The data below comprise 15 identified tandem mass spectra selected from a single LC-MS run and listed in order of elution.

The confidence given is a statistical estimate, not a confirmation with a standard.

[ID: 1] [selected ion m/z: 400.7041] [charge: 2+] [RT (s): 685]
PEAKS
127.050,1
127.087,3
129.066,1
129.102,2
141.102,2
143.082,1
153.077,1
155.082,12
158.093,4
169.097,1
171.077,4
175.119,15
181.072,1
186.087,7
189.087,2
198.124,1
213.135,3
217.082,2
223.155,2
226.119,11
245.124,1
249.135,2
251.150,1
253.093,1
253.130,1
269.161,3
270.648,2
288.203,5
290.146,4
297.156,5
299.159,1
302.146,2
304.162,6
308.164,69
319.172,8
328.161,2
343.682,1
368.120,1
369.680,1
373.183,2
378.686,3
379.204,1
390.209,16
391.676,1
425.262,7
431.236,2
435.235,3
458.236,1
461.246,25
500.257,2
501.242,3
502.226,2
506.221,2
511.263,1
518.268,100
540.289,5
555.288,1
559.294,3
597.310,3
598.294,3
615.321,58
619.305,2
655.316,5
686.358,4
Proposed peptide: [+43.0058]-AAPGAAGSR [99%]
Molecular formula: C31H53N13O12
Share of listed intensity explained: 81%
Species: Homo sapiens
Neutral mass: 799.394 Da
Order taken from the database: G7-S8
Labelled peaks: 127.087: int. PG-CO, 129.066: int. GA, 141.102: int. AP-CO, 143.082: int. AA, 155.082: int. PG, 158.093: a2, 169.097: int. AP, 175.119: y1, 186.087: b2, 226.119: int. APG, 245.124: y2-NH3, 297.156: int. APGA, 299.159: y7-H2O^2, 302.146: y3-NH3, 308.164: y7^2, 319.172: y3, 343.682: y8^2, 373.183: y4-NH3, 390.209: y4, 461.246: y5, 500.257: y6-H2O, 501.242: y6-NH3, 518.268: y6, 597.310: y7-H2O, 598.294: y7-NH3, 615.321: y7, 686.358: y8

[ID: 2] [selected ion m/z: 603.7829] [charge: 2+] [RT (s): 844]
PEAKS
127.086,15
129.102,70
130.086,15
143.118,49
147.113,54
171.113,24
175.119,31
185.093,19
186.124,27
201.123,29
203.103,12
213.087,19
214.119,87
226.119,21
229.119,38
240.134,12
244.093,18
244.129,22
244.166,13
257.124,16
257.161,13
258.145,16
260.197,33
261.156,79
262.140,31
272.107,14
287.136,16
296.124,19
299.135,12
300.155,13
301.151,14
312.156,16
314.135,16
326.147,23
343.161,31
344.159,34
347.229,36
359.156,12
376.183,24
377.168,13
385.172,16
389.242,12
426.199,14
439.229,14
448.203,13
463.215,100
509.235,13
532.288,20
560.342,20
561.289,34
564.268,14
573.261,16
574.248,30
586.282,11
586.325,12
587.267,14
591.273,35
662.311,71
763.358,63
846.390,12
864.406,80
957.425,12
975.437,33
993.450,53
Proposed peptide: [+43.0058]-AVETTAQSDNK [99%]
Molecular formula: C47H79N15O22
Share of listed intensity explained: 60%
Species: Homo sapiens
Neutral mass: 1205.551 Da
Order taken from the database: A1-V2
Labelled peaks: 129.102: y1-H2O, 130.086: y1-NH3, 147.113: y1, 185.093: int. TT-H2O, 186.124: a2, 201.123: int. VE-CO, 203.103: int. TT, 214.119: b2, 229.119: int. VE, 244.129: y2-NH3, 261.156: y2, 287.136: y5-H2O^2, 301.151: int. TAQ, 343.161: b3, 359.156: y3-NH3, 376.183: y3, 426.199: b4-H2O, 463.215: y4, 573.261: y5-H2O, 574.248: y5-NH3, 591.273: y5, 662.311: y6, 763.358: y7, 846.390: y8-H2O, 864.406: y8, 975.437: y9-H2O, 993.450: y9

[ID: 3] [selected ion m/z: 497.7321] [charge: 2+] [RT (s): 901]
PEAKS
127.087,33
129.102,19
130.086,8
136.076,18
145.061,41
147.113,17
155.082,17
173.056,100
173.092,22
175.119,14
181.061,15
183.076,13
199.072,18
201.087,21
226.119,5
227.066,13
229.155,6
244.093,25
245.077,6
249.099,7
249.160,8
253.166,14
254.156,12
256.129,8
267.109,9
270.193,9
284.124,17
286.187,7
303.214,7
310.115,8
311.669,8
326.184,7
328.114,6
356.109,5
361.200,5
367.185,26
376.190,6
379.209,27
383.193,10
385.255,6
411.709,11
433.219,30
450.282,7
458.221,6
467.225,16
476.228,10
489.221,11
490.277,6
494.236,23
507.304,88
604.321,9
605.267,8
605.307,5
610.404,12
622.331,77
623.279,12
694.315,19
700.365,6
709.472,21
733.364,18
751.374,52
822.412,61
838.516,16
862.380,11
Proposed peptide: [+43.0058]-EAEDGFRK [99%]
Molecular formula: C41H63N13O16
Share of listed intensity explained: 61%
Neutral mass: 993.450 Da
Order taken from the database: none
Labelled peaks: 129.102: y1-H2O, 130.086: y1-NH3, 145.061: a1, 147.113: y1, 173.056: b1, 173.092: int. AE-CO, 183.076: int. AE-H2O, 201.087: int. AE, 227.066: int. ED-H2O, 244.093: b2, 245.077: int. ED, 254.156: y4^2, 286.187: y2-NH3, 303.214: y2, 311.669: y5^2, 361.200: int. GFR, 367.185: y6-H2O^2, 376.190: y6^2, 411.709: y7^2, 450.282: y3, 476.228: int. DGFR, 489.221: p-NH3^2, 490.277: y4-NH3, 507.304: y4, 604.321: y5-H2O, 605.307: y5-NH3, 622.331: y5, 733.364: y6-H2O, 751.374: y6, 822.412: y7

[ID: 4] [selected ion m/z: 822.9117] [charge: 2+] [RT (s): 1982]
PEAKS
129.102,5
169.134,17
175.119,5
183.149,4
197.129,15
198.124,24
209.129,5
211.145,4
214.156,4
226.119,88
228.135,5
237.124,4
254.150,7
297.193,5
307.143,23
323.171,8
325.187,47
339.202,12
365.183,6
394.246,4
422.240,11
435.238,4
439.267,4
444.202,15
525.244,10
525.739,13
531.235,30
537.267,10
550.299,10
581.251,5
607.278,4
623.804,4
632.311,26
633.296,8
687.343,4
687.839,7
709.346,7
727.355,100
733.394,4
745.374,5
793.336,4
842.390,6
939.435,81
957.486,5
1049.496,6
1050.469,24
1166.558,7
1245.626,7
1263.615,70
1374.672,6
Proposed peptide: [+43.0058]-LPQPVQPDPVSHC[+57.0215]K [99%]
Molecular formula: C71H113N21O22S
Share of listed intensity explained: 87%
Species: Homo sapiens
Neutral mass: 1643.809 Da
Order taken from the database: L1-P2, V5-Q6, P9-V10, C13-K14
Labelled peaks: 129.102: a1, 169.134: int. PV-CO, 197.129: int. PV, 198.124: int. PQ-CO, 226.119: int. PQ, 228.135: int. VQ, 254.150: b2, 307.143: y2, 323.171: int. PQP, 325.187: int. QPV, 365.183: b3-NH3, 422.240: int. PQPV, 444.202: y3, 525.244: y9-H2O^2, 525.739: y9-NH3^2, 531.235: y4, 537.267: int. PVQPD, 550.299: int. PQPVQ, 581.251: int. PVSHC[+57.0215], 623.804: y11-NH3^2, 632.311: y11^2, 633.296: int. PDPVSH, 709.346: y6-H2O, 727.355: y6, 842.390: y7, 939.435: y8, 1050.469: y9-NH3, 1166.558: y10, 1263.615: y11

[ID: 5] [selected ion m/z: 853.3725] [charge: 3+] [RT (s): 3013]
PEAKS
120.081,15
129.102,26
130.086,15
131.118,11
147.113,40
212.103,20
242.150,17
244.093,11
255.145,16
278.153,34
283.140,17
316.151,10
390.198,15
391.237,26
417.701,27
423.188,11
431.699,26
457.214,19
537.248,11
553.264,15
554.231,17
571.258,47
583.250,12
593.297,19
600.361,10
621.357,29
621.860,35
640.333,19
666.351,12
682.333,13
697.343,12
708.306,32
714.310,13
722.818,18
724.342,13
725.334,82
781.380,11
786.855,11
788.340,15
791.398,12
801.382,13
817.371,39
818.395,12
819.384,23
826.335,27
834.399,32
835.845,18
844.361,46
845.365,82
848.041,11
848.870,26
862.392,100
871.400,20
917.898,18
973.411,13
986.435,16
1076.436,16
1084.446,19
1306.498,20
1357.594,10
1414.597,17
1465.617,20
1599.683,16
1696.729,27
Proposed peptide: [+43.0058]-RQENPGHPGGAGGGEQDFMSDLMK [90%]
Molecular formula: C104H160N34O38S2
Share of listed intensity explained: 67%
Species: Homo sapiens
Neutral mass: 2557.096 Da
Order taken from the database: R1-E3, P5-G6, G12-E15, S20-D21
Labelled peaks: 120.081: imm. F, 129.102: y1-H2O, 130.086: y1-NH3, 147.113: y1, 212.103: int. NP, 244.093: int. EN, 278.153: y2, 283.140: int. PGGA, 316.151: int. SDL, 391.237: y3, 423.188: b7-NH3^2, 431.699: b7^2, 457.214: b3, 537.248: b10^2, 554.231: b4-NH3, 571.258: b4, 593.297: y5, 697.343: a6, 708.306: b6-NH3, 714.310: b15-NH3^2, 722.818: b15^2, 724.342: y6, 725.334: b6, 786.855: b16^2, 834.399: a7, 835.845: b17-NH3^2, 844.361: b17^2, 845.365: b7-NH3, 848.870: y17^2, 862.392: b7, 871.400: y7, 917.898: b18^2, 986.435: y8, 1084.446: b21^2, 1414.597: y13, 1599.683: y16, 1696.729: y17

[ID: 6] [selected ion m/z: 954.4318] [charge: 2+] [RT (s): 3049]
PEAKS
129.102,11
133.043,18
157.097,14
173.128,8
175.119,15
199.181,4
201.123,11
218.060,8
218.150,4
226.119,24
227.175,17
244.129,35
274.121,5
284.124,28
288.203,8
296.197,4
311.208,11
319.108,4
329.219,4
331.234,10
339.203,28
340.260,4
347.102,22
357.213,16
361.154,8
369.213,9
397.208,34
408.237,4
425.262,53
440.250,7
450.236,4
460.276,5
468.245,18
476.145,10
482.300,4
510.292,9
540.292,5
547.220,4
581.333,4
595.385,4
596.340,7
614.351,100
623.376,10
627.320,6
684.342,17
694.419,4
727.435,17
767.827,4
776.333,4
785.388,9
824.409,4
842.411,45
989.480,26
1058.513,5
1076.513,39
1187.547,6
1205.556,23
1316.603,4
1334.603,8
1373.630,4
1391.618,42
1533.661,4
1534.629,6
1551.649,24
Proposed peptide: [+43.0058]-LSLC[+57.0215]GEESFGTGSDHIR [99%]
Molecular formula: C78H122N24O30S
Share of listed intensity explained: 62%
Species: Homo sapiens
Neutral mass: 1906.849 Da
Order taken from the database: none
Labelled peaks: 129.102: a1, 133.043: imm. C(cam), 157.097: b1, 173.128: int. SL-CO, 175.119: y1, 201.123: int. SL, 218.060: int. C[+57.0215]G, 226.119: b2-H2O, 244.129: b2, 274.121: int. LC[+57.0215], 288.203: y2, 329.219: a3, 339.203: b3-H2O, 347.102: int. C[+57.0215]GE, 357.213: b3, 361.154: int. SLC[+57.0215], 408.237: y3-NH3, 425.262: y3, 476.145: int. C[+57.0215]GEE, 540.292: y4, 627.320: y5, 684.342: y6, 776.333: y14^2, 785.388: y7, 824.409: y8-H2O, 842.411: y8, 989.480: y9, 1076.513: y10, 1187.547: y11-H2O, 1205.556: y11, 1334.603: y12, 1391.618: y13, 1534.629: y14-NH3, 1551.649: y14

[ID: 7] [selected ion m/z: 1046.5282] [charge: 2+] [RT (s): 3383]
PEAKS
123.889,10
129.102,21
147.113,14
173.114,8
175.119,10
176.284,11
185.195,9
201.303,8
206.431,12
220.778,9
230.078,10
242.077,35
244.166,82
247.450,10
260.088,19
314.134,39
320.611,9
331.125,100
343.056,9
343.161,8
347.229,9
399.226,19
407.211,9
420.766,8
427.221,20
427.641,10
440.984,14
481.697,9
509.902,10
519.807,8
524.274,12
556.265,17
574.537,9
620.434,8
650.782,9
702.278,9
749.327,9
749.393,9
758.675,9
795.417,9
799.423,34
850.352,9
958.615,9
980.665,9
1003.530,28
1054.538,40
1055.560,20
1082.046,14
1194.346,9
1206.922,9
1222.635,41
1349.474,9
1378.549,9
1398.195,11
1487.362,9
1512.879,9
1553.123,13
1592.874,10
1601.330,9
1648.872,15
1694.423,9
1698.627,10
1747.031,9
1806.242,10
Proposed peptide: [+43.0058]-SEALPTDLPAPSAPDLTEPK [90%]
Molecular formula: C91H146N22O34
Share of listed intensity explained: 47%
Species: Homo sapiens
Neutral mass: 2091.042 Da
Order taken from the database: S1-E2, L4-L8, P9-A10, P11-A13, P14-E18
Labelled peaks: 129.102: y1-H2O, 147.113: y1, 242.077: b2-H2O, 244.166: y2, 260.088: b2, 314.134: int. PTD, 331.125: b3, 427.221: int. LPTD, 524.274: int. PTDLP, 556.265: int. PDLTE, 799.423: y7, 1054.538: y10, 1222.635: y12

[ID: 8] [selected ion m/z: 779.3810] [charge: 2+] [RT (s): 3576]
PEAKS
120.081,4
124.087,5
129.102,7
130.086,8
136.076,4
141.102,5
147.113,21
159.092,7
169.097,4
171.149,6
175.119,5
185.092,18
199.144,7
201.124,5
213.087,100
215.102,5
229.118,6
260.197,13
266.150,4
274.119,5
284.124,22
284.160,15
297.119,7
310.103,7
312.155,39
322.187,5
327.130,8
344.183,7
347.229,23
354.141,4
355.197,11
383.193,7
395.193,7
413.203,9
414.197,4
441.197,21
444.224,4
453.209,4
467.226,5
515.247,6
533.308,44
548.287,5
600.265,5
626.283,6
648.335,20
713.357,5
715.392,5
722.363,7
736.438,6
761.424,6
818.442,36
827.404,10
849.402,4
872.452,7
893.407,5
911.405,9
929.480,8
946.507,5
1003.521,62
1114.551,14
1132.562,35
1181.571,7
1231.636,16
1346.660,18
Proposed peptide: [+43.0058]-APDVEGQGLDWSLK [99%]
Molecular formula: C68H104N18O24
Share of listed intensity explained: 72%
Species: Homo sapiens
Neutral mass: 1556.747 Da
Order taken from the database: none
Labelled peaks: 129.102: y1-H2O, 130.086: y1-NH3, 147.113: y1, 159.092: imm. W, 185.092: int. PD-CO, 201.124: int. SL, 213.087: int. PD, 215.102: int. DV, 229.118: int. VE, 260.197: y2, 274.119: int. WS, 312.155: int. PDV, 327.130: b3, 347.229: y3, 414.197: int. VEGQ, 441.197: int. PDVE, 533.308: y4, 626.283: int. PDVEGQ, 648.335: y5, 713.357: y13-H2O^2, 722.363: y13^2, 761.424: y6, 818.442: y7, 893.407: b9-NH3, 929.480: y8-NH3, 946.507: y8, 1003.521: y9, 1114.551: y10-H2O, 1132.562: y10, 1231.636: y11, 1346.660: y12

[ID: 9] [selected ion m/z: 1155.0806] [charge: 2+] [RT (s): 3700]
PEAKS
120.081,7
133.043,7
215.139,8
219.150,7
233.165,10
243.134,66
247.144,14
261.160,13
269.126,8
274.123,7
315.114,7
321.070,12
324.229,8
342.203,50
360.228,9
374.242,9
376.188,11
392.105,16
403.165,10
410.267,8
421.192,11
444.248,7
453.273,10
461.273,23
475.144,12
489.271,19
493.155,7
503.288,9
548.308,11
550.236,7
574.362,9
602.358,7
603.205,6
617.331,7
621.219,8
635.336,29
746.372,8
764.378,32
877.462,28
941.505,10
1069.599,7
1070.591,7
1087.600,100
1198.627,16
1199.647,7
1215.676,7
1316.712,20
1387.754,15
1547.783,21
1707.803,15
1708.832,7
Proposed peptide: LEVFLC[+57.0215]C[+57.0215]ATQPIIESSSNIK [99%]
Molecular formula: C100H165N25O33S2
Share of listed intensity explained: 87%
Species: Homo sapiens
Neutral mass: 2308.147 Da
Order taken from the database: L1-E2, P11-I12, N18-K20
Labelled peaks: 120.081: imm. F, 133.043: imm. C(cam), 215.139: a2, 219.150: int. VF-CO, 233.165: int. FL-CO, 243.134: b2, 247.144: int. VF, 261.160: int. FL, 274.123: int. LC[+57.0215], 321.070: int. C[+57.0215]C[+57.0215], 324.229: int. PII, 342.203: b3, 360.228: int. VFL, 374.242: y3, 376.188: int. EVF, 392.105: int. C[+57.0215]C[+57.0215]A, 421.192: int. FLC[+57.0215], 444.248: y4-NH3, 453.273: int. PIIE, 461.273: y4, 489.271: b4, 493.155: int. C[+57.0215]C[+57.0215]AT, 548.308: y5, 574.362: a5, 602.358: b5, 617.331: y6-H2O, 635.336: y6, 746.372: y7-H2O, 764.378: y7, 877.462: y8, 1069.599: y10-H2O, 1070.591: y10-NH3, 1087.600: y10, 1198.627: y11-NH3, 1215.676: y11, 1316.712: y12, 1387.754: y13, 1547.783: y14, 1707.803: y15

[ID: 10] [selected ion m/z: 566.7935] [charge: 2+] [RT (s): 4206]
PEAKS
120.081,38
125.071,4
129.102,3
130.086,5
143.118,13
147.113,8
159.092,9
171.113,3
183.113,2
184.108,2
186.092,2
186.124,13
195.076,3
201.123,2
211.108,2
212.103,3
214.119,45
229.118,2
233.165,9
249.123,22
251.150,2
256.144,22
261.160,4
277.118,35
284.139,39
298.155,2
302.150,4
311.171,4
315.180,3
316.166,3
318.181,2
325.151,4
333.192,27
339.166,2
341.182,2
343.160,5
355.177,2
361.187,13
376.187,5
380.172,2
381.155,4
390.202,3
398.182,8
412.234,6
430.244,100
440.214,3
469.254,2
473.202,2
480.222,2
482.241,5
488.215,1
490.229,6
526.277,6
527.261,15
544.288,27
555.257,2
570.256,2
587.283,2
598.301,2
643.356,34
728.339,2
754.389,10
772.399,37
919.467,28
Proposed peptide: [+43.0058]-GLFEVNPWK [99%]
Molecular formula: C54H77N13O14
Share of listed intensity explained: 90%
Species: Homo sapiens
Neutral mass: 1131.572 Da
Order taken from the database: G1-L2
Labelled peaks: 120.081: imm. F, 129.102: y1-H2O, 130.086: y1-NH3, 147.113: y1, 159.092: imm. W, 184.108: int. NP-CO, 186.124: a2, 201.123: int. EV-CO, 211.108: int. EV-H2O, 212.103: int. NP, 214.119: b2, 229.118: int. EV, 233.165: int. LF-CO, 249.123: int. FE-CO, 256.144: int. PW-CO, 261.160: int. LF, 277.118: int. FE, 284.139: int. PW, 311.171: int. VNP, 315.180: y2-H2O, 316.166: y2-NH3, 325.151: int. EVN-H2O, 333.192: y2, 343.160: int. EVN, 361.187: b3, 376.187: int. FEV, 390.202: int. LFE, 398.182: int. NPW, 412.234: y3-H2O, 430.244: y3, 440.214: int. EVNP, 490.229: b4, 526.277: y4-H2O, 527.261: y4-NH3, 544.288: y4, 643.356: y5, 754.389: y6-H2O, 772.399: y6, 919.467: y7

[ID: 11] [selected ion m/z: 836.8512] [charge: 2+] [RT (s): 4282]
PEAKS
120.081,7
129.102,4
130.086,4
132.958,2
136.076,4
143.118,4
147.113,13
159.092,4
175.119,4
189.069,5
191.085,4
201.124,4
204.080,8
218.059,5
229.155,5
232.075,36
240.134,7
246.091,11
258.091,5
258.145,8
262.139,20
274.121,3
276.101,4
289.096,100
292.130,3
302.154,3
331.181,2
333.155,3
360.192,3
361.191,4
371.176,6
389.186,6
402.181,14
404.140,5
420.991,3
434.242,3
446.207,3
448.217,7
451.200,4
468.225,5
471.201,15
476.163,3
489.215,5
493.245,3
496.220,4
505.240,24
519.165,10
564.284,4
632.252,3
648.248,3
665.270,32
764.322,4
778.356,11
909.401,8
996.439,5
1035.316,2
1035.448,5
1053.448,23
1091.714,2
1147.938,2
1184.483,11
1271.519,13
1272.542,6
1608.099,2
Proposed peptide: [+43.0058]-GMGLSMGSMIC[+57.0215]GWDK [99%]
Molecular formula: C68H109N19O22S4
Share of listed intensity explained: 77%
Species: Homo sapiens
Neutral mass: 1671.688 Da
Order taken from the database: G1-M2, G7-S8
Labelled peaks: 129.102: y1-H2O, 130.086: y1-NH3, 147.113: y1, 159.092: imm. W, 189.069: int. MG, 201.124: int. LS, 204.080: a2, 218.059: int. C[+57.0215]G, 232.075: b2, 240.134: int. GLS-H2O, 258.091: int. SMG-H2O, 258.145: int. GLS, 262.139: y2, 274.121: int. IC[+57.0215], 276.101: int. SMG, 289.096: b3, 302.154: int. MGL, 389.186: int. MGLS, 402.181: b4, 404.140: int. C[+57.0215]GW, 448.217: y3, 471.201: b5-H2O, 489.215: b5, 505.240: y4, 519.165: int. C[+57.0215]GWD, 648.248: y5-NH3, 665.270: y5, 778.356: y6, 909.401: y7, 1053.448: y9, 1184.483: y10, 1271.519: y11

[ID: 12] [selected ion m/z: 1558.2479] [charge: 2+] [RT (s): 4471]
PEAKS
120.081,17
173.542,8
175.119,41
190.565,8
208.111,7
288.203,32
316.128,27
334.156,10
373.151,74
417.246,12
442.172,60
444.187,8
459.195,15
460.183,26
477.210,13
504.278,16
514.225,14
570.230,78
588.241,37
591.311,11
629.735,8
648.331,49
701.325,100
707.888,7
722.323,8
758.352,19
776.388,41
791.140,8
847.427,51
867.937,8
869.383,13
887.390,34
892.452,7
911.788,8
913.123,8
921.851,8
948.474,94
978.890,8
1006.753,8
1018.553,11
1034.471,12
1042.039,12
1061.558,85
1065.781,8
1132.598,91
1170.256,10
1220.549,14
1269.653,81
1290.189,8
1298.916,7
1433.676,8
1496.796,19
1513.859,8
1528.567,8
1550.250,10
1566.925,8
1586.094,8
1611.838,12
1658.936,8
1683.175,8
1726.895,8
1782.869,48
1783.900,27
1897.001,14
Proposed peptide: [-17.0265]-QGFGSQLGEFWLGNDNIHALTAQGSSELR [99%]
Molecular formula: C137H203N39O45
Share of listed intensity explained: 75%
Species: Homo sapiens
Neutral mass: 3114.481 Da
Order taken from the database: Q1-F3, F10-L12, G13-I17
Labelled peaks: 120.081: imm. F, 175.119: y1, 288.203: y2, 316.128: b3, 334.156: int. FW, 373.151: b4, 417.246: y3, 442.172: b5-H2O, 460.183: b5, 504.278: y4, 570.230: b6-H2O, 588.241: b6, 591.311: y5, 648.331: y6, 701.325: b7, 758.352: b8, 776.388: y7, 847.427: y8, 869.383: b9-H2O, 887.390: b9, 948.474: y9, 1061.558: y10, 1132.598: y11, 1269.653: y12, 1782.869: y17

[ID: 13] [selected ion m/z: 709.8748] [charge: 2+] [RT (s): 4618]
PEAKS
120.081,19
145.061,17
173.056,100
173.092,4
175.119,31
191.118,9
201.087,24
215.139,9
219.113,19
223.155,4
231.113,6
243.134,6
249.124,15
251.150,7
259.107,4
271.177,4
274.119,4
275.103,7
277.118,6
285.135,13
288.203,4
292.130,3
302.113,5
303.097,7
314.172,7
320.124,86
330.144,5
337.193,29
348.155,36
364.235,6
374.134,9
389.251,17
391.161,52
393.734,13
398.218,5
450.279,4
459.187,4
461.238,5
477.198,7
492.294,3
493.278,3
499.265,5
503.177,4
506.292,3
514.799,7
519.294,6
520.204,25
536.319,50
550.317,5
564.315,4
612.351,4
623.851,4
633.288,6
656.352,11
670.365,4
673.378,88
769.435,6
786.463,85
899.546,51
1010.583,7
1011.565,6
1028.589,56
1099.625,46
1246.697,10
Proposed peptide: [+43.0058]-EFAEILHFTLR [99%]
Molecular formula: C66H99N17O18
Share of listed intensity explained: 94%
Species: Homo sapiens
Neutral mass: 1417.735 Da
Order taken from the database: none
Labelled peaks: 120.081: imm. F, 145.061: a1, 173.056: b1, 173.092: int. AE-CO, 175.119: y1, 191.118: int. FA-CO, 201.087: int. AE, 215.139: int. TL, 219.113: int. FA, 223.155: int. LH-CO, 231.113: int. FT-H2O, 243.134: int. EI, 249.124: int. FT, 251.150: int. LH, 271.177: y2-NH3, 285.135: int. HF, 288.203: y2, 292.130: a2, 302.113: b2-H2O, 314.172: int. AEI, 320.124: b2, 330.144: int. FAE-H2O, 337.193: y5^2, 348.155: int. FAE, 364.235: int. ILH, 389.251: y3, 391.161: b3, 393.734: y6^2, 398.218: int. LHF, 450.279: y7^2, 461.238: int. FAEI, 493.278: int. EILH, 499.265: int. LHFT, 514.799: y8^2, 519.294: y4-NH3, 520.204: b4, 536.319: y4, 550.317: y9^2, 623.851: y10^2, 633.288: b5, 656.352: y5-NH3, 673.378: y5, 769.435: y6-NH3, 786.463: y6, 899.546: y7, 1010.583: y8-H2O, 1011.565: y8-NH3, 1028.589: y8, 1099.625: y9, 1246.697: y10

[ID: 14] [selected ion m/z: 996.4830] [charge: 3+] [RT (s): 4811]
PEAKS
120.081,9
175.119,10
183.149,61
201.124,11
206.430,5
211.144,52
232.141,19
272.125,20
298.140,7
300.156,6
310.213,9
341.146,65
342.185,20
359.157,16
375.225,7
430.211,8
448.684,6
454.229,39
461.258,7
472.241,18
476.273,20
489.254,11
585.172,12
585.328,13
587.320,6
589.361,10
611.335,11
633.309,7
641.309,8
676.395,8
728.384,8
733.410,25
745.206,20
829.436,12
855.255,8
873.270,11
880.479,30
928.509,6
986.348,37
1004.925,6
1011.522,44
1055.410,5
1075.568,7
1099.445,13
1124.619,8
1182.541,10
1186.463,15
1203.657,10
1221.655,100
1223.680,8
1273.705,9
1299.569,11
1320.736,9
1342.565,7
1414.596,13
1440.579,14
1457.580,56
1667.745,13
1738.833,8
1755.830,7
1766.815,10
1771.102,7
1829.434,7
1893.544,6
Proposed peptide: [+43.0058]-DISILQC[+57.0215]HGDC[+57.0215]DPLVPLMFGSLTVEK [99%]
Molecular formula: C129H207N33O42S3
Share of listed intensity explained: 70%
Species: Homo sapiens
Neutral mass: 2986.427 Da
Order taken from the database: D1-I2, Q6-D10, P13-L14, V24-K26
Labelled peaks: 120.081: imm. F, 183.149: int. PL-CO, 201.124: int. IS, 211.144: int. PL, 272.125: b2, 310.213: int. PLV, 341.146: b3-H2O, 342.185: int. PLM, 359.157: b3, 375.225: y3, 454.229: b4-H2O, 472.241: b4, 476.273: y4, 489.254: int. PLMF, 585.328: b5, 589.361: y5, 611.335: y11^2, 633.309: int. PLMFGS, 676.395: y6, 733.410: y7, 880.479: y8, 1011.522: y9, 1124.619: y10, 1182.541: b10, 1203.657: y11-H2O, 1221.655: y11, 1320.736: y12, 1342.565: b11, 1440.579: b12-NH3, 1457.580: b12, 1667.745: b14, 1766.815: b15

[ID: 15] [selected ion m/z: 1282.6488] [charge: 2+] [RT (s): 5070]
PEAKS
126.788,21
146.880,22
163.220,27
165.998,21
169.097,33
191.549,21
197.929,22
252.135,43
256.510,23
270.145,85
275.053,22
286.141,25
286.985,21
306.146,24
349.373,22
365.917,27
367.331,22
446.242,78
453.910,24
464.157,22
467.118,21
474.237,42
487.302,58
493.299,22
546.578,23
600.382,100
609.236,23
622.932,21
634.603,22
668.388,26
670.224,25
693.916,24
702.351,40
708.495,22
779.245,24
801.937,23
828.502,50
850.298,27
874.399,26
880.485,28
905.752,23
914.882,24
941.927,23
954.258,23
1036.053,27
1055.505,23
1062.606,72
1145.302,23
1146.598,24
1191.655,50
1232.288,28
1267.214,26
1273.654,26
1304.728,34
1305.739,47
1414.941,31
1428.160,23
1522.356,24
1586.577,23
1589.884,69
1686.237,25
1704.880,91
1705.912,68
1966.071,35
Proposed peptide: [+43.0058]-TEPATGFIDGDLIESFLDISRPK [90%]
Molecular formula: C114H178N28O39
Share of listed intensity explained: 39%
Species: Homo sapiens
Neutral mass: 2563.283 Da
Order taken from the database: T1-I8, G10-L12, S15-F16, L17-D18, S20-K23
Labelled peaks: 252.135: int. PAT-H2O, 270.145: int. PAT, 286.141: int. IDG, 306.146: int. TGF, 474.237: int. PATGF, 487.302: y4, 600.382: y5, 828.502: y7, 1062.606: y9, 1191.655: y10, 1273.654: p-H2O^2, 1304.728: y11, 1305.739: y11+i, 1589.884: y14, 1704.880: y15

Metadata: Derived from Homo sapiens. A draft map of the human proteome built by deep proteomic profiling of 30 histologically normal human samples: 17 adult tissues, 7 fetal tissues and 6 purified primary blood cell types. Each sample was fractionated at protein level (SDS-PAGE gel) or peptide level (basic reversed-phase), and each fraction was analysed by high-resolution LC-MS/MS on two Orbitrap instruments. Conditions of this sample: clinical group: histologically normal; time: adult; material: monocytes; extract: basic reversed-phase peptide fractionation; method: basic reversed-phase fractionation, LTQ Orbitrap Elite; fraction: 03. Digestion: trypsin. Peptide fragmentation: HCD.